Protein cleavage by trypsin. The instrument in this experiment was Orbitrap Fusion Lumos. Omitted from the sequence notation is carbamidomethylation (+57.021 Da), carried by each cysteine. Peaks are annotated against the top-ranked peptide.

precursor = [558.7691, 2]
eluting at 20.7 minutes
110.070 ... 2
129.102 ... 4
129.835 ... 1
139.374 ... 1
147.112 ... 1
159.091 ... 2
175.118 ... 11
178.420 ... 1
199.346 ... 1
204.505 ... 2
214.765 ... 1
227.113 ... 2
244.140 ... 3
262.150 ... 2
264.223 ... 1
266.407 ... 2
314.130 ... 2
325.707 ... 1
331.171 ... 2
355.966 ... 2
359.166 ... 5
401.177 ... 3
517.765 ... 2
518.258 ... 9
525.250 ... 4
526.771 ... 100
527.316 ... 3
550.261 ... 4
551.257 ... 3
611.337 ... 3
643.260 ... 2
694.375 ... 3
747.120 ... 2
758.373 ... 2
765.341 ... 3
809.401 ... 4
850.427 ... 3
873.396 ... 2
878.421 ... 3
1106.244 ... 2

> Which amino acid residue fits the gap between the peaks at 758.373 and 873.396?
Taking the difference yields 115.023, in agreement with aspartate (D), residue mass 115.027.

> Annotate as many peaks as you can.
175.12 y1, 611.34 y4, 758.37 y5, 873.40 y6, 244.14 b2, 359.17 b3, 643.26 b5, 694.38 y5-64, 809.40 y6-64, 227.11 b2-17, 765.34 b6-64, 878.42 b7-64, 331.17 a3, 526.77 p-64^2, 550.26 p-17^2, 110.07 imm(H), 159.09 imm(W)

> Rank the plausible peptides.
- SRDM(ox)HWLR (confident, 99%)

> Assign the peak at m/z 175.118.
The peak at m/z 175.118 comes from y1, that is, the last residue (R), charge 1+.

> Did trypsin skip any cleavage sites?
1: after R2.

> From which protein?
4Fe-4S ferredoxin, iron-sulfur binding domain protein (Fjoh_1635, A5FJF2), residues 790 to 797.

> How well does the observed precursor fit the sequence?
The calculated m/z comes out at 558.7720, for an error of -5.2 ppm.